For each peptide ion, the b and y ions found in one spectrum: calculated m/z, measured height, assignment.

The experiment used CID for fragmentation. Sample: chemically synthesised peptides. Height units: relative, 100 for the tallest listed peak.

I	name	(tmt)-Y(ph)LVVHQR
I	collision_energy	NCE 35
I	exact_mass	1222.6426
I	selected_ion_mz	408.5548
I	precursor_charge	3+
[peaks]
1) 175.119; 17 <y1>
2) 220.622; 77 <y3²⁺>
3) 270.156; 57 <y4²⁺>
4) 303.178; 45 <y2>
5) 319.690; 2 <y5²⁺>
6) 376.232; 35 <y6²⁺>
7) 440.236; 100 <y3>
8) 461.243; 16 <b5²⁺>
9) 473.200; 9 <b1>
10) 525.273; 13 <b6²⁺>
11) 539.305; 31 <y4>
12) 586.284; 37 <b2>
13) 638.373; 2 <y5>
14) 685.352; 95 <b3>
15) 784.421; 32 <b4>

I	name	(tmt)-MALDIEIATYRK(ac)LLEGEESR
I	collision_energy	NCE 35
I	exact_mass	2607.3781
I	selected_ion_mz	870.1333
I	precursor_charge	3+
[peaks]
1) 262.151; 12 <y2>
2) 361.211; 7 <b1>
3) 391.194; 9 <y3>
4) 432.248; 10 <b2>
5) 466.738; 1 <y8²⁺>
6) 520.236; 3 <y4>
7) 545.332; 9 <b3>
8) 551.791; 2 <y9²⁺>
9) 577.258; 28 <y5>
10) 629.841; 5 <y10²⁺>
11) 660.359; 66 <b4>
12) 706.300; 17 <y6>
13) 711.373; 5 <y11²⁺>
14) 753.913; 12 <b11²⁺>
15) 773.443; 22 <b5>
16) 797.415; 14 <y13²⁺>
17) 819.384; 43 <y7>
18) 838.966; 50 <b12²⁺>
19) 853.957; 47 <y14²⁺>
20) 895.508; 32 <b13²⁺>
21) 902.485; 38 <b6>
22) 918.479; 16 <y15²⁺>
23) 932.468; 12 <y8>
24) 952.050; 33 <b14²⁺>
25) 975.021; 100 <y16²⁺>
26) 1015.570; 13 <b7>
27) 1016.571; 69 <b15²⁺>
28) 1032.534; 21 <y17²⁺>
29) 1045.082; 9 <b16²⁺>
30) 1086.607; 13 <b8>
31) 1089.076; 11 <y18²⁺>
32) 1102.574; 21 <y9>
33) 1109.603; 48 <b17²⁺>
34) 1124.595; 46 <y19²⁺>
35) 1174.125; 63 <b18²⁺>
36) 1187.654; 6 <b9>
37) 1217.641; 35 <b19²⁺>
38) 1258.675; 1 <y10>
39) 1350.718; 1 <b10>
40) 1421.738; 1 <y11>
41) 1506.819; 3 <b11>
42) 1706.907; 1 <y14>

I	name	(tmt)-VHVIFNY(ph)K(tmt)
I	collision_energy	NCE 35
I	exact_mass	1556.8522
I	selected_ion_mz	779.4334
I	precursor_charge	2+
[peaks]
1) 329.239; 34 <b1>
2) 376.276; 18 <y1>
3) 466.298; 55 <b2>
4) 470.284; 1 <b6²⁺>
5) 497.254; 1 <y5²⁺>
6) 565.366; 78 <b3>
7) 615.318; 25 <y7²⁺>
8) 619.305; 16 <y2>
9) 678.450; 68 <b4>
10) 733.348; 33 <y3>
11) 825.518; 17 <b5>
12) 880.417; 92 <y4>
13) 939.561; 12 <b6>
14) 993.501; 100 <y5>
15) 1092.569; 31 <y6>
16) 1182.591; 8 <b7>
17) 1229.628; 51 <y7>

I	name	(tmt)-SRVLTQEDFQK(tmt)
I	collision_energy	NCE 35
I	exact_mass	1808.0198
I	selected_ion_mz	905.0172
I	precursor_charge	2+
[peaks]
1) 376.276; 15 <y1>
2) 473.303; 4 <b2>
3) 504.334; 5 <y2>
4) 572.372; 2 <b3>
5) 579.819; 4 <b8²⁺>
6) 651.403; 95 <y3>
7) 653.354; 2 <b9²⁺>
8) 668.869; 3 <y9²⁺>
9) 685.456; 4 <b4>
10) 717.383; 4 <b10²⁺>
11) 746.920; 3 <y10²⁺>
12) 766.430; 15 <y4>
13) 786.503; 2 <b5>
14) 895.472; 22 <y5>
15) 914.562; 3 <b6>
16) 1023.531; 4 <y6>
17) 1043.605; 14 <b7>
18) 1124.578; 8 <y7>
19) 1158.632; 100 <b8>
20) 1237.663; 6 <y8>
21) 1305.700; 5 <b9>
22) 1336.731; 6 <y9>
23) 1433.759; 10 <b10>

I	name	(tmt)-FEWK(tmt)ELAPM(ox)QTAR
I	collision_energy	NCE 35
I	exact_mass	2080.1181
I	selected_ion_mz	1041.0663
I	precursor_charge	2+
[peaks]
1) 347.204; 1 <y3>
2) 377.239; 8 <b1>
3) 475.262; 6 <y4>
4) 506.281; 22 <b2>
5) 516.761; 1 <y9²⁺>
6) 646.376; 3 <b6²⁺>
7) 681.895; 10 <b7²⁺>
8) 692.361; 11 <b3>
9) 695.390; 5 <y10²⁺>
10) 719.350; 36 <y6>
11) 788.429; 33 <y11²⁺>
12) 790.388; 23 <y7>
13) 852.951; 9 <y12²⁺>
14) 867.968; 8 <b10²⁺>
15) 903.472; 23 <y8>
16) 918.492; 3 <b11²⁺>
17) 954.010; 16 <b12²⁺>
18) 1032.514; 10 <y9>
19) 1049.618; 19 <b4>
20) 1178.661; 36 <b5>
21) 1291.745; 47 <b6>
22) 1362.782; 100 <b7>
23) 1389.772; 3 <y10>
24) 1459.835; 1 <b8>
25) 1575.851; 8 <y11>
26) 1606.870; 2 <b9>
27) 1704.894; 7 <y12>
28) 1734.929; 1 <b10>
29) 1907.014; 6 <b12>

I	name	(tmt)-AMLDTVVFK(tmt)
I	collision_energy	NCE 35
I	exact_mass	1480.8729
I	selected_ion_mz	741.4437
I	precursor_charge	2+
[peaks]
1) 301.207; 16 <b1>
2) 376.276; 24 <y1>
3) 432.248; 23 <b2>
4) 523.344; 47 <y2>
5) 545.332; 19 <b3>
6) 591.344; 1 <y8²⁺>
7) 622.413; 42 <y3>
8) 660.359; 100 <b4>
9) 721.481; 16 <y4>
10) 761.406; 19 <b5>
11) 822.529; 86 <y5>
12) 860.475; 34 <b6>
13) 937.556; 35 <y6>
14) 959.543; 39 <b7>
15) 1050.640; 22 <y7>
16) 1106.612; 15 <b8>
17) 1181.680; 22 <y8>

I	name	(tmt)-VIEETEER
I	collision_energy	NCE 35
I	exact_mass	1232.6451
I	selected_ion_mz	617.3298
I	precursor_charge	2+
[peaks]
1) 175.119; 4 <y1>
2) 304.162; 71 <y2>
3) 329.239; 21 <b1>
4) 433.204; 1 <y3>
5) 442.323; 12 <b2>
6) 534.252; 31 <y4>
7) 571.365; 30 <b3>
8) 663.294; 20 <y5>
9) 700.408; 40 <b4>
10) 792.337; 12 <y6>
11) 801.456; 20 <b5>
12) 905.421; 39 <y7>
13) 930.498; 100 <b6>
14) 1059.541; 35 <b7>

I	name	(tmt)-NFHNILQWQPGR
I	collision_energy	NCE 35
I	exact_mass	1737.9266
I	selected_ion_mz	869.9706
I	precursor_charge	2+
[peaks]
1) 329.193; 34 <y3>
2) 344.213; 31 <b1>
3) 386.198; 3 <y6²⁺>
4) 457.252; 17 <y4>
5) 484.779; 14 <b6²⁺>
6) 491.282; 41 <b2>
7) 548.809; 10 <b7²⁺>
8) 624.833; 14 <y10²⁺>
9) 628.340; 69 <b3>
10) 641.848; 17 <b8²⁺>
11) 643.331; 48 <y5>
12) 698.368; 14 <y11²⁺>
13) 705.878; 21 <b9²⁺>
14) 742.383; 86 <b4>
15) 754.404; 21 <b10²⁺>
16) 771.390; 48 <y6>
17) 782.915; 17 <b11²⁺>
18) 855.467; 76 <b5>
19) 884.474; 55 <y7>
20) 968.552; 41 <b6>
21) 997.558; 38 <y8>
22) 1096.610; 48 <b7>
23) 1111.601; 100 <y9>
24) 1248.660; 83 <y10>
25) 1282.689; 28 <b8>
26) 1395.728; 48 <y11>
27) 1410.748; 52 <b9>
28) 1564.822; 17 <b11>